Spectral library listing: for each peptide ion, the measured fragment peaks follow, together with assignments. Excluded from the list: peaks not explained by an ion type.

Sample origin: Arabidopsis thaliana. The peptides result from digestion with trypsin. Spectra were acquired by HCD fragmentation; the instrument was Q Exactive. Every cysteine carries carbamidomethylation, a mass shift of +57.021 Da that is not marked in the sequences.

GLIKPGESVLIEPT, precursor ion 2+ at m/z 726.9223
102.055[4] <y1-18>
120.066[15] <y1>
143.118[3] <a2>
171.113[4] <b2>
199.108[5] <y2-18>
199.181[5] <int(LI-28)>
217.081[2] <int(ES)>
217.119[100] <y2>
227.176[3] <int(LI)>
242.186[3] <int(IK)>
243.135[4] <int(IE)>
284.124[8] <int(PGE)>
284.198[3] <b3>
300.193[2] <int(SVL)>
328.151[5] <y3-18>
371.158[3] <int(PGES)>
413.280[1] <int(SVLI)>
470.227[5] <int(PGESV)>
583.311[11] <int(PGESVL)>
695.413[2] <b7>
764.430[4] <b8-18>
782.445[6] <b8>
881.513[18] <b9>
994.595[16] <b10>
1107.692[4] <b11>
Confidence in the match: 0.99